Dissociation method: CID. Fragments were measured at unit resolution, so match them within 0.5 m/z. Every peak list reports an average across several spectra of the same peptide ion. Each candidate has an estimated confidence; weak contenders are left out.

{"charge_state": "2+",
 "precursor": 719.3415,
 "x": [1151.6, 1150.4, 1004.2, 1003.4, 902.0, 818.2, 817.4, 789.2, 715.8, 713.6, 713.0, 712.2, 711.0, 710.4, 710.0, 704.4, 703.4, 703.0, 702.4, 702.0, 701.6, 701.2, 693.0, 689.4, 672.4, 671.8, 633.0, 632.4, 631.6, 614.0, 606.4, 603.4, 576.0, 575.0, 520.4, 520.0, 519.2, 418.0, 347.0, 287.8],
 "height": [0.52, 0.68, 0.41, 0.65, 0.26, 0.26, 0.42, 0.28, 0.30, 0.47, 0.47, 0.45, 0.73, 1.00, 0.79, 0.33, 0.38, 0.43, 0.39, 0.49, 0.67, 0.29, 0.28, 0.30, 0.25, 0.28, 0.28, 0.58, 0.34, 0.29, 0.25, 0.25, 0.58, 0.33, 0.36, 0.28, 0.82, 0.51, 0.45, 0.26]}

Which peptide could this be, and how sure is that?
WTFGENALTAGDR, 99%

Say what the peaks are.
b2 = 287.8; y3 = 347.0; y4 = 418.0; y5 = 519.2; y11²⁺ = 576.0; b5-H2O = 603.4; y6 = 632.4; p-H2O²⁺ = 710.4; b7-NH3 = 789.2; y8 = 817.4; y10 = 1003.4; y11 = 1150.4; y11 13C = 1151.6

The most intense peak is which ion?
The signal at m/z 710.4 corresponds to p-H2O²⁺, namely the whole peptide after loss of water.

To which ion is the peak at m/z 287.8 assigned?
It is b2 at m/z 287.8: the first 2 residues (WT), charge 1+.